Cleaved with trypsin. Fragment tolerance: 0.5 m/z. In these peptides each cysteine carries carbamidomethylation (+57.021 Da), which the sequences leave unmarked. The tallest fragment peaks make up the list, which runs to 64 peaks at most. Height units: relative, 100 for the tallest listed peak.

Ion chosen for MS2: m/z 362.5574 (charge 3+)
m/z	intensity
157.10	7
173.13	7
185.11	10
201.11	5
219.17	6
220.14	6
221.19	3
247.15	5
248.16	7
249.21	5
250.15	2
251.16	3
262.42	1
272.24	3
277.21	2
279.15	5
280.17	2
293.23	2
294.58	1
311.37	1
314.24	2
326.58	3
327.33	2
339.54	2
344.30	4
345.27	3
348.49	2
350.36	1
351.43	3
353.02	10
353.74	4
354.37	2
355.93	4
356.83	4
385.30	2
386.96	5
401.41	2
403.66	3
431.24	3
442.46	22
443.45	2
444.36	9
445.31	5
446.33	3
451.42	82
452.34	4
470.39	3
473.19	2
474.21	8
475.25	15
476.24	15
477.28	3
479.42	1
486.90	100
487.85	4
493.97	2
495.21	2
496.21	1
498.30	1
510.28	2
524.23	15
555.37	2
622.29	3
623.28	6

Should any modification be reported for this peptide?
None.

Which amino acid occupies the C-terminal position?
K = lysine.

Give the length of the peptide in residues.
10 residues long.

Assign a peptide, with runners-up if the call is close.
1) IAEALALKEK: 95%

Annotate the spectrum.
a2 157.10, b2 185.11, b4 385.30, y8-H2O^2+ 442.46, y8^2+ 451.42, y9^2+ 486.90

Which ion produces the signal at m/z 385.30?
The peak at m/z 385.30 is the ion b4, which here means the first 4 residues (IAEA), charge 1+.